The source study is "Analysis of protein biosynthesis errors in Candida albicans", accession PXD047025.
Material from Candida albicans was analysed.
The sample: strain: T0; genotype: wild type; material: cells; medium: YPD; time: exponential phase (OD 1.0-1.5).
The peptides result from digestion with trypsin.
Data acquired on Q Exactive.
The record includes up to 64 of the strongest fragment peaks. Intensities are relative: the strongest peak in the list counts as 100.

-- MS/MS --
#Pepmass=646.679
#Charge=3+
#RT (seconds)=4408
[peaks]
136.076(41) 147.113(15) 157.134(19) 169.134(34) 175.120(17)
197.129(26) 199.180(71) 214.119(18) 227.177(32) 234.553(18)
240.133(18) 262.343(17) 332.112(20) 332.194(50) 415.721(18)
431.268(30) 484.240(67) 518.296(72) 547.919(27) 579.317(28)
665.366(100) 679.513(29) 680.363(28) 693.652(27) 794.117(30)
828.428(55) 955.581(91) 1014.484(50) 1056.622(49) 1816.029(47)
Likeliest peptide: LIPVGTELTADYFSVGQK
How sure: highly likely
Next best: -
Elemental formula: C89H140N20O28
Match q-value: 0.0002
From protein: Large ribosomal subunit protein uL3m (CAALFM_CR00490WA, A0A1D8PRP6)
Protein positions: 160-177
Fragment annotation: 147.113: y(1) | 332.194: y(3) | 431.268: y(4) | 518.296: y(5) | 665.366: y(6) | 828.428: y(7) | 1014.484: y(9) | 227.177: b(2) | 199.180: a(2) | 169.134: PV-CO internal | 197.129: PV internal | 484.240: PVGTE internal | 136.076: Y immonium